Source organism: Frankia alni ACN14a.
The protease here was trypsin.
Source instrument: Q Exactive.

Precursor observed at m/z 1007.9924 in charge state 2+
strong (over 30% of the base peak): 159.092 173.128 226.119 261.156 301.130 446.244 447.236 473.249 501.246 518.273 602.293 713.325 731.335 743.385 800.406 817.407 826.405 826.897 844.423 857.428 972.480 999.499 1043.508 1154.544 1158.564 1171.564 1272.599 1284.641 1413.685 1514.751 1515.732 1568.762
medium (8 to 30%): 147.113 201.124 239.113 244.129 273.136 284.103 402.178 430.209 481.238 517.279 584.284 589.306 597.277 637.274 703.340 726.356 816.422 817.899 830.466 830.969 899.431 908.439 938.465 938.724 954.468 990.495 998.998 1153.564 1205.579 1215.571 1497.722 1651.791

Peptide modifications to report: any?
No modification to report.

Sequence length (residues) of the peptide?
It has 18 residues.

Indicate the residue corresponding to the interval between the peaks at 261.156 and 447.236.
A difference of 186.080 is observed; it matches tryptophan (W), residue mass 186.079.

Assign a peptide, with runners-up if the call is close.
SLYHTEIQWGGPGAAWNK (secure)

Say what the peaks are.
147.11: y1; 261.16: y2; 447.24: y3; 518.27: y4; 589.31: y5; 743.39: y7; 800.41: y8; 857.43: y9; 1043.51: y10; 1171.56: y11; 1284.64: y12; 1413.69: y13; 1514.75: y14; 1651.79: y15; 826.41: y15^2; 201.12: b2; 501.25: b4; 602.29: b5; 731.34: b6; 844.42: b7; 972.48: b8; 1158.56: b9; 1215.57: b10; 1272.60: b11; 1497.72: b14; 1568.76: b15; 244.13: y2-NH3; 430.21: y3-NH3; 726.36: y7-NH3; 1154.54: y11-NH3; 817.41: y15-H2O^2; 817.90: y15-NH3^2; 899.43: y16-NH3^2; 584.28: b5-H2O; 713.33: b6-H2O; 954.47: b8-H2O; 173.13: a2; 473.25: a4; 703.34: a6; 816.42: a7; 999.00: precursor-H2O^2; 226.12: int. PGA; 239.11: int. HT; 273.14: int. YH-CO; 301.13: int. YH; 402.18: int. YHT; 481.24: int. HTEI; 597.28: int. PGAAWN; 159.09: imm(W); 999.50: precursor-H2O^2 M+1

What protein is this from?
OAA-family lectin sugar binding domain-containing protein (FRAAL1395, Q0RQW9), residues 2 to 19.

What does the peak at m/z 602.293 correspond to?
The ion b5 accounts for m/z 602.293: the first 5 residues (SLYHT), charge 1+.

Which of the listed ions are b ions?
b2, b4, b5, b6, b7, b8, b9, b10, b11, b14 and b15.